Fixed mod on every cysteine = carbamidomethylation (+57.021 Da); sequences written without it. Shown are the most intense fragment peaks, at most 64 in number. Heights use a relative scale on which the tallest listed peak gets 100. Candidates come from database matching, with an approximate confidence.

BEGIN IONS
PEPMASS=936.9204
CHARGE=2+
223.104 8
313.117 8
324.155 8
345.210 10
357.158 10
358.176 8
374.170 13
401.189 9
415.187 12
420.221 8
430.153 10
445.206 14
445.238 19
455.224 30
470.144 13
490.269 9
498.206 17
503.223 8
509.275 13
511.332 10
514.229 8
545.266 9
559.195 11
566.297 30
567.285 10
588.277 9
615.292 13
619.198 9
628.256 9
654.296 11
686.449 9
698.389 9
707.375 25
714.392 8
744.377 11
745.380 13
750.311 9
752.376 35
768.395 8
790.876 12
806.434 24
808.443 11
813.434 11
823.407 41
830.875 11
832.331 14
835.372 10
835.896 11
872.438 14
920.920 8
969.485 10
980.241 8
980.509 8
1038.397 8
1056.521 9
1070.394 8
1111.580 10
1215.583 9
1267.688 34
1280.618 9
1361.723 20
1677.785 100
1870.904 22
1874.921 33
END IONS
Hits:
- GEDQEMDVYVSTQFPK [90%]
Mods: none
Elemental formula: C81H121N19O30S
Precursor mass error: +0.8 ppm
Share of listed intensity explained: 6%
Order not shown by the fragments: G1-Q4, M6-Y9, V10-K16
Fragment annotation:
y7: 806.43
b4: 430.15
b5 +E: 559.20
y14-NH3++: 835.37

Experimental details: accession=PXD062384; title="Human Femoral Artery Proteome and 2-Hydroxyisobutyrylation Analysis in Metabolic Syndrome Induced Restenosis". Sample organism: Homo sapiens. Digestion protease: trypsin. The instrument was timsTOF Pro. Charge deconvolution was applied to those fragments whose charge was readable.